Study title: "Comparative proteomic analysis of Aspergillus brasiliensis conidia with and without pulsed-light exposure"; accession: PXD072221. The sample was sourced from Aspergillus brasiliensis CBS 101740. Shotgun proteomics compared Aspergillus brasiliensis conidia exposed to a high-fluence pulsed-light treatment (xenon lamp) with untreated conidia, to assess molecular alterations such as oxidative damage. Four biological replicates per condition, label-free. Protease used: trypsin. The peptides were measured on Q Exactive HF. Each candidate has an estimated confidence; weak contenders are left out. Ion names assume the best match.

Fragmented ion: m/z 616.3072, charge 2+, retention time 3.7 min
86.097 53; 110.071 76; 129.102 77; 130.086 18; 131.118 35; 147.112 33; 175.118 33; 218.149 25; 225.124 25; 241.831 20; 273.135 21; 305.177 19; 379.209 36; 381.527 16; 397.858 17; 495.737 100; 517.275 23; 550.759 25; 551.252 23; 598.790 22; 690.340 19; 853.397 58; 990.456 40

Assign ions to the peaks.
Imm-L/I 86.097, Imm-H 110.071, y_1-H2O 129.102, y_1-NH3 130.086, y_1 147.112, y_2 218.149, b_2-NH3 225.124, y_5-NH3 2+ 273.135, y_3 305.177, b_3 379.209, y_8 2+ 495.737, y_9-H2O 2+ 550.759, y_9-NH3 2+ 551.252, y_6 690.340, y_7 853.397, y_8 990.456

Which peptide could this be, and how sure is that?
1. LQHYQEQSAK (0.99)

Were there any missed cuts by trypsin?
None were missed.

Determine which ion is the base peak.
The signal at m/z 495.737 is annotated y_8 2+: the last 8 residues (HYQEQSAK), charge 2+.

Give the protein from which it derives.
Eukaryotic translation initiation factor 3 subunit E (INT6, A0A1L9UX28), residues 108 to 117.